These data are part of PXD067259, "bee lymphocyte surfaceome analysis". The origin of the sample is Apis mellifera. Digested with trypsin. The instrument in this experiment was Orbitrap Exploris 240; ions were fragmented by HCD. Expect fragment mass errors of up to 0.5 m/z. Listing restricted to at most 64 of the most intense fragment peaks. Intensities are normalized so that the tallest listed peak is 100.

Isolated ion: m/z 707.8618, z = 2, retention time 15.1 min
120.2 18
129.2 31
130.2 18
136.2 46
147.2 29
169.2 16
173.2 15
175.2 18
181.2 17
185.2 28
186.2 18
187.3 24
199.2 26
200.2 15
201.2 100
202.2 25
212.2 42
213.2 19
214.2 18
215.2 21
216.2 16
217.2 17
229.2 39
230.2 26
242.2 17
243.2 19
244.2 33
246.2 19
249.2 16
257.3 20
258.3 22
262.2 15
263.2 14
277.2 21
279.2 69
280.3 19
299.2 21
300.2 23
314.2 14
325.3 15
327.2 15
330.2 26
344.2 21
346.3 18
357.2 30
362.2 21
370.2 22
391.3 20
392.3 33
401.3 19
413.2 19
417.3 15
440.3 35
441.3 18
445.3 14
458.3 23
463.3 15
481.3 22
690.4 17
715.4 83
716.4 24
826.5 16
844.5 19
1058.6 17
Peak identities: 147.2 -> y1 +K | 346.3 -> y3 +AQ | 417.3 -> y4 +A | 715.4 -> y7 +PSN | 844.5 -> y8 +E | 1058.6 -> y10 +TL | 229.2 -> b2 +DI | 357.2 -> b3 +Q | 458.3 -> b4 +T | 129.2 -> y1-H2O | 257.3 -> y2-H2O | 826.5 -> y8-H2O | 440.3 -> b4-H2O | 201.2 -> a2 | 716.4 -> y7 isotope
Putative peptide: DIQTLEPSNAAQK
Confidence: confident, 99%
Alternatives: none found
Modified residues: none; Calculated mass: 1413.7100 Da; Explained intensity: 32%; Bonds covered: 8 of 12; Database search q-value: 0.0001; Protein: U3 small nucleolar RNA-associated protein 15 homolog (412931, A0A7M7R840); Observed mass: 1413.709 Da; Residues the ladder does not order: D1-I2, P7-N9, A11-Q12